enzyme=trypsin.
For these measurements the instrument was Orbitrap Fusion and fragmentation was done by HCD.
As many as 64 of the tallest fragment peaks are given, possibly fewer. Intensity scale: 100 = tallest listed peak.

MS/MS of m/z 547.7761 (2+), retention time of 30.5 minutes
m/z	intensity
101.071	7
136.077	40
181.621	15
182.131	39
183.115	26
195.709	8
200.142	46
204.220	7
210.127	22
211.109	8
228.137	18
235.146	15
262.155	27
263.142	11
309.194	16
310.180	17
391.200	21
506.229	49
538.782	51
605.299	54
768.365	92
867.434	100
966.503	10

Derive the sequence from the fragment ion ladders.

Given a precursor m/z of 547.7761 and a charge of 2+, the neutral mass equals 1093.538 Da.

In the y series, reading runs from the C-terminus and begins at water plus a proton (19.018):
y2 262.155: +243.137 = a gap that fits D + K, or R + S (order open)
y3 391.200: +129.045 = E
y4 506.229: +115.029 = D
y5 605.299: +99.070 = V
y6 768.365: +163.066 = Y
y7 867.434: +99.069 = V
y8 966.503: +99.069 = V
End of the y ladder to MH+: 128.04 = Q

What the steps support is QVVYVDE(243.137 Da); they leave the rest open.

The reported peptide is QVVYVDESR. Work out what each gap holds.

243.137 = SR (calculated 243.133)
Peptide mass: 1093.540 Da (calculated).

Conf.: very high
Assigned peaks: {"y7": 867.434, "y6": 768.365, "y5": 605.299, "parent-18(2+)": 538.782, "y4": 506.229, "a2": 200.142, "imm(Y)": 136.077, "y2": 262.155, "b2-18": 210.127, "y3": 391.200, "b2": 228.137, "b3-17": 310.180, "b3-18": 309.194, "internal VY-28": 235.146, "internal VY": 263.142, "y8": 966.503, "b2-17": 211.109, "a1": 101.071}